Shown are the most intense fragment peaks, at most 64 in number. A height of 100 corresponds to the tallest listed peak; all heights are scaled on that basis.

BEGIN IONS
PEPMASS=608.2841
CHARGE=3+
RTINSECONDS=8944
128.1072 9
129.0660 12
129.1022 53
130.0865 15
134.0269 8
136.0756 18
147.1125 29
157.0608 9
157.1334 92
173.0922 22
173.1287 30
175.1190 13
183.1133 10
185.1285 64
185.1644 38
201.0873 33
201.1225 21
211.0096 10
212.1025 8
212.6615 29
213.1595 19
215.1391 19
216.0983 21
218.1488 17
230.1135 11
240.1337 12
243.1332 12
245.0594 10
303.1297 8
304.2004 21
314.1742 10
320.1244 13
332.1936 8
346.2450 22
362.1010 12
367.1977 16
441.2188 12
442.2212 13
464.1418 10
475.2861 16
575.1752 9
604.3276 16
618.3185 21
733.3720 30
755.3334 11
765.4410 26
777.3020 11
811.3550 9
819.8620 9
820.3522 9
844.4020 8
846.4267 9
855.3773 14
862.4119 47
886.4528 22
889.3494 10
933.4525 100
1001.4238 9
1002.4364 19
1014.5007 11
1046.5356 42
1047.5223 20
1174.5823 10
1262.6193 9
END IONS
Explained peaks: 129.1022 is y1-18 | 130.0865 is y1-17 | 147.1125 is y1 | 157.1334 is a2 | 173.0922 is internal AE-28 | 185.1285 is b2 | 201.0873 is internal AE | 201.1225 is y2-17 | 216.0983 is internal SQ | 218.1488 is y2 | 303.1297 is internal SSQ | 314.1742 is b3 | 346.2450 is y3 | 362.1010 is internal AEC(cm) | 464.1418 is internal C(cm)SSQ | 475.2861 is y4 | 604.3276 is y5 | 733.3720 is y6 | 755.3334 is y13(2+) | 777.3020 is b7 | 811.3550 is y14-17(2+) | 819.8620 is y14(2+) | 844.4020 is y7-18 | 855.3773 is y15(2+) | 862.4119 is y7 | 933.4525 is y8 | 1046.5356 is y9 | 1174.5823 is y10
Peptide matches:
1. IAEC(cm)SSQLAEEEEKAK (0.99)
Elemental formula: C74H123N19O32S | Share of listed intensity explained: 58% | Bond coverage: 13 of 15 | Observed mass: 1821.830 Da

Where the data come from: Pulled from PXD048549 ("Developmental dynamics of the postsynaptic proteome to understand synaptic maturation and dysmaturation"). The study's record names Callithrix jacchus and Mus musculus. Recorded for this sample: health: normal; time: adult; extract: postsynaptic density fraction. Peptides were generated by digestion with trypsin. Measured on Q Exactive HF-X (HCD).